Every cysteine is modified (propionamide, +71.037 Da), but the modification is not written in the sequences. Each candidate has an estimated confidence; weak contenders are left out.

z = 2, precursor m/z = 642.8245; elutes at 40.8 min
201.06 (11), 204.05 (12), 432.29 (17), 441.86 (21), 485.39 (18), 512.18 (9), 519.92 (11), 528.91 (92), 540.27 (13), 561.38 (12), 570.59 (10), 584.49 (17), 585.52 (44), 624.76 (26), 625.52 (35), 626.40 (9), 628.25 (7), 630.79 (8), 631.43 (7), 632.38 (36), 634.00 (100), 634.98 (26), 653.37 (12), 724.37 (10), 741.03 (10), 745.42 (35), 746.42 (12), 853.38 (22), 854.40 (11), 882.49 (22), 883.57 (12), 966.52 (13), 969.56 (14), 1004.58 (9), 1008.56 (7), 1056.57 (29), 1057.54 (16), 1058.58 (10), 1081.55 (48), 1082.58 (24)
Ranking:
1. DISSHLAELDGK	secure, 99%
Monoisotopic mass: 1283.6357 Da
Mass error: -1.0 ppm
Explained intensity: 79%
Backbone bonds with an ion: 10 of 11
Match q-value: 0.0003
Residues whose order the peaks leave open: G11-K12
Annotation:
201.06 11 a2
204.05 12 y2
432.29 17 y4
441.86 21 y8²⁺
485.39 18 y9²⁺
512.18 9 a5
519.92 11 y10-H2O²⁺
528.91 92 y10²⁺
540.27 13 b5
561.38 12 y5
570.59 10 unknown
584.49 17 unknown
585.52 44 y11²⁺
624.76 26 unknown
625.52 35 unknown
626.40 9 unknown
628.25 7 unknown
630.79 8 unknown
631.43 7 unknown
632.38 36 y6
634.00 100 prec-H2O²⁺
634.98 26 unknown
653.37 12 b6
724.37 10 b7
741.03 10 unknown
745.42 35 y7
746.42 12 y7+i
853.38 22 b8
854.40 11 b8+i
882.49 22 y8
883.57 12 y8+i
966.52 13 b9
969.56 14 y9
1004.58 9 unknown
1008.56 7 unknown
1056.57 29 y10
1057.54 16 y10+i
1058.58 10 unknown
1081.55 48 b10
1082.58 24 b10+i

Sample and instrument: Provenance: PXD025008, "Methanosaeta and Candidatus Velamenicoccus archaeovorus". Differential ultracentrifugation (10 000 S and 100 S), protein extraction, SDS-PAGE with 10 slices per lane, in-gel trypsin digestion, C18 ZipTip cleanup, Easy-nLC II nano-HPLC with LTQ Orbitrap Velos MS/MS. Conditions of this sample: run type: fraction series; organism: Methanosaeta and Candidatus Velamenicoccus archaeovorus (enrichment culture); material: cells; medium: methanogenic medium with limonene as carbon source; extract: 10 000 S pellet (10kS cells); fraction: gel slice 10. Digestion: trypsin. Run on LTQ Orbitrap Velos, fragmented with CID. Fragments were measured at unit resolution, so match them within 0.5 m/z.